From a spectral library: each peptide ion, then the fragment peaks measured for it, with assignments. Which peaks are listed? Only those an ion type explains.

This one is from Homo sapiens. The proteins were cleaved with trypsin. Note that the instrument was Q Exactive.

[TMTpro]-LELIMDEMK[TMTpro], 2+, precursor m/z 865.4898
[305.214, 33] intact tag
[418.293, 35] b1
[451.318, 100] y1
[547.338, 28] b2
[582.352, 26] y2
[660.423, 45] b3
[711.401, 47] y3
[773.505, 47] b4
[904.548, 26] b5
[957.471, 21] y5
[1070.551, 44] y6
Confidence: 99%

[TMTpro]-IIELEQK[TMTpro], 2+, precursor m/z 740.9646
[305.214, 23] intact tag
[390.303, 9] a1
[418.297, 33] b1
[451.319, 100] y1
[531.381, 10] b2
[562.351, 5] y2-NH3
[579.375, 10] y2
[660.423, 12] b3
[708.419, 21] y3
[773.508, 9] b4
[902.550, 11] b5
[950.546, 11] y5
[1063.628, 32] y6
Confidence: 98%

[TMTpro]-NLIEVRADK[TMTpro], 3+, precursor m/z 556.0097
[305.214, 23] intact tag
[419.256, 12] b1
[446.779, 44] y5^2
[451.320, 34] y1
[532.342, 34] b2
[566.346, 16] y2
[608.353, 12] b8^2
[637.384, 22] y3
[645.425, 24] b3
[774.467, 100] b4
Confidence: 99%

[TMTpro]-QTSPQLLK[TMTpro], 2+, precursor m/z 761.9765
[433.272, 48] b1
[451.319, 61] y1
[534.321, 27] b2
[564.403, 29] y2
[621.353, 56] b3
[902.596, 100] y5
[959.548, 49] b6
Confidence: 99%